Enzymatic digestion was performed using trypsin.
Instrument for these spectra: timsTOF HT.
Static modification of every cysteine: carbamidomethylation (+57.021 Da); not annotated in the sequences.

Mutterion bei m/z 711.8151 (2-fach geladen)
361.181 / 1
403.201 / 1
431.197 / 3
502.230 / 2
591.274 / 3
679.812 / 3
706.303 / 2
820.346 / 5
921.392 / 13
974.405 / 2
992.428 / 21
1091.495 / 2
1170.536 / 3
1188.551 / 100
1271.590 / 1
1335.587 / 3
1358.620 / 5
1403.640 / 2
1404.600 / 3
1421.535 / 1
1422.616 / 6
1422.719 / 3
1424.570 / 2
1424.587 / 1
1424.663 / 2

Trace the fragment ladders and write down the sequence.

Precursor (2+) at m/z 711.8151: neutral mass 1421.616 Da.

y ions, from the C-terminus, starting at water plus a proton (19.018):
y 361.181: +342.163 = possibly R + W (order not shown)
y 591.274: +230.093 = possibly E + T, or M + V (order not shown)
y 706.303: +115.029 = D
y 820.346: +114.043 = N
y 921.392: +101.046 = T
y 992.428: +71.036 = A
y 1091.495: +99.067 = V
y 1188.551: +97.056 = P
y 1335.587: +147.036 = M(+15.99)
Gap between the last y ion and the whole peptide (MH+): 87.04 = S

Stepping through the b ions from the N-terminus, beginning from a proton (1.007):
b 431.197: +430.190 = a gap, not read here
b 502.230: +71.033 = A

Reading, N- to C-terminus: SM(+15.99)PVATND<230.093><342.163> (unresolved stretches are given as masses).

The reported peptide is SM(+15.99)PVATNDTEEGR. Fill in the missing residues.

The gap of 230.093 is TE, calculated 230.090.
The gap of 342.163 is EGR, calculated 342.165.
The peptide's calculated mass is 1421.609 Da.

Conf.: very strong
Ion assignments:
y3: 361.181
a4: 403.201
b4: 431.197
b5: 502.230
y5: 591.274
precursor-CH4SO++: 679.812
y6: 706.303
y7: 820.346
y8: 921.392
y9: 992.428
y10: 1091.495
y11-H2O: 1170.536
y11: 1188.551
y12-CH4SO: 1271.590
y12: 1335.587
precursor: 1422.616